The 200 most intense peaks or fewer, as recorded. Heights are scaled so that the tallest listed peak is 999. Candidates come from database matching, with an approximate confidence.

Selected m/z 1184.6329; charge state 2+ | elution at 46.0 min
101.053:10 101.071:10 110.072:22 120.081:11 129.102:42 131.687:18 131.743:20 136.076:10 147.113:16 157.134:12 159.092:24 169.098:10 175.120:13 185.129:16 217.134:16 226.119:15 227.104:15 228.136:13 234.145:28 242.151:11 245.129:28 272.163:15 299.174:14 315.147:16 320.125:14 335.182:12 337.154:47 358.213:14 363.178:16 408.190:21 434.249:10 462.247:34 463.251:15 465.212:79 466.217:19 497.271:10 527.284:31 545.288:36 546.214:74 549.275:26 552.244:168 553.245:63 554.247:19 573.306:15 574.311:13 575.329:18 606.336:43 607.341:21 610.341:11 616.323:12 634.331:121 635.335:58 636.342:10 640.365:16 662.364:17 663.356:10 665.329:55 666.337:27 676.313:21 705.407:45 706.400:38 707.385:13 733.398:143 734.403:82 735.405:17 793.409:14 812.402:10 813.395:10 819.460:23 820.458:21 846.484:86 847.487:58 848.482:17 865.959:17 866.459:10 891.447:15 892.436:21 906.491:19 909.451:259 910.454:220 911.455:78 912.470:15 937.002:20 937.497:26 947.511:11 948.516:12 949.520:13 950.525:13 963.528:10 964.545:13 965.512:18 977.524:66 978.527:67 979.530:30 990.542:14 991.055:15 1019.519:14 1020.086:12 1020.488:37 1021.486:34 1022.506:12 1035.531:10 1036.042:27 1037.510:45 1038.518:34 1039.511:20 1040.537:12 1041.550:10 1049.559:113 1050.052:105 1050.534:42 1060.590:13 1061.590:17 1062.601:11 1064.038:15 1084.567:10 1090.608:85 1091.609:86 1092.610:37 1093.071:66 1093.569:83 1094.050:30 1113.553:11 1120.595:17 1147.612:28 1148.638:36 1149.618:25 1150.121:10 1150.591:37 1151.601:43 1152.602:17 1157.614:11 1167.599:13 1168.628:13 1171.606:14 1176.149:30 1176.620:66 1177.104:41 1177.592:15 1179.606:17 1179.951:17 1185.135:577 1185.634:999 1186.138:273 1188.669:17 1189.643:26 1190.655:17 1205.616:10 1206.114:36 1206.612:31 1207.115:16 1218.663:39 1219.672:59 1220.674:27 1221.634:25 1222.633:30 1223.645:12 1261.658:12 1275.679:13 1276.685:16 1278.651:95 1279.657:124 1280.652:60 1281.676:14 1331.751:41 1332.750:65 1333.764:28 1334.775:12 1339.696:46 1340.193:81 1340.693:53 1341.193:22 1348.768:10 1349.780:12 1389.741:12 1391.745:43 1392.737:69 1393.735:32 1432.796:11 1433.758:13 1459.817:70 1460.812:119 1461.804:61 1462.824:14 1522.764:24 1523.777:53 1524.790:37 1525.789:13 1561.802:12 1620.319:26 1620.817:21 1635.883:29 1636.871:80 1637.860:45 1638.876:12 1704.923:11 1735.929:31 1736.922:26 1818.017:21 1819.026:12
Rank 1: AISPAGHVLMLGALQPFISGACSK
Posterior probability: 99%
PTMs: none
Monoisotopic mass: 2367.2443 Da
Precursor error: +2.9 ppm
Explained intensity: 46%
Cleavages seen: 20 of 23
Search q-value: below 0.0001
Source protein: Vitamin B12-dependent ribonucleotide reductase (Amuc_1970, B2UNR7)
Measured neutral mass: 2367.251 Da
Order not fixed by the main ion series: A1-I2, P4-G6
Interpreted peaks:
y(1): 147.11
y(2): 234.15
y(3): 337.15
y(4): 408.19
y(5): 465.21
y(6): 552.24
y(7): 665.33
y(8): 812.40
y(9): 909.45
y(10): 1037.51
y(11): 1150.59
y(12): 1221.63
y(13): 1278.65
y(14): 1391.75
y(15): 1522.76
b(2): 185.13
b(3): 272.16
b(6): 497.27
b(7): 634.33
b(8): 733.40
b(9): 846.48
b(10): 977.52
b(11): 1090.61
b(13): 1218.66
b(14): 1331.75
b(15): 1459.82
y(1)-18: 129.10
y(3)-17: 320.13
y(9)-18: 891.45
y(10)-17: 1020.49
y(21)-17(2+): 1040.54
b(7)-18: 616.32
a(2): 157.13
a(7): 606.34
a(8): 705.41
int PA: 169.10
int PF-28: 217.13
int QP: 226.12
int LQ: 242.15
int PF: 245.13
int LML: 358.21
int PAGH: 363.18
int PAGHV: 462.25
int PFISGA: 573.31
int PAGHVL: 575.33
imm. Q: 101.07
imm. H: 110.07
imm. F: 120.08
int PAGHV isotope: 463.25
y(5) isotope: 466.22
y(6) isotope: 553.25
y(6) 2nd isotope: 554.25
a(7) isotope: 607.34
b(7) isotope: 635.34
b(7) 2nd isotope: 636.34
y(7) isotope: 666.34
b(8) isotope: 734.40
b(8) 2nd isotope: 735.41
b(9) isotope: 847.49
y(9) isotope: 910.45
y(9) 2nd isotope: 911.46
b(10) isotope: 978.53
b(10) 2nd isotope: 979.53
y(10)-17 isotope: 1021.49
y(10) isotope: 1038.52
b(11) isotope: 1091.61
b(11) 2nd isotope: 1092.61
y(11) isotope: 1151.60
y(11) 2nd isotope: 1152.60
b(13) isotope: 1219.67
b(13) 2nd isotope: 1220.67
y(12) isotope: 1222.63
y(12) 2nd isotope: 1223.65
y(13) isotope: 1279.66
y(13) 2nd isotope: 1280.65
b(14) isotope: 1332.75
b(14) 2nd isotope: 1333.76
b(14) 3rd isotope: 1334.78
y(14) isotope: 1392.74
y(14) 2nd isotope: 1393.74
b(15) isotope: 1460.81
b(15) 2nd isotope: 1461.80

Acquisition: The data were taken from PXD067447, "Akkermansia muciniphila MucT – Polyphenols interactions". The sample derives from Akkermansia muciniphila ATCC BAA-835. Sample conditions: strain: MucT (ATCC BAA-835); material: cells; medium: basal medium; treatment: vehicle control; time: 12 h. For digestion, trypsin was used. These are HCD spectra acquired on Orbitrap Exploris 480.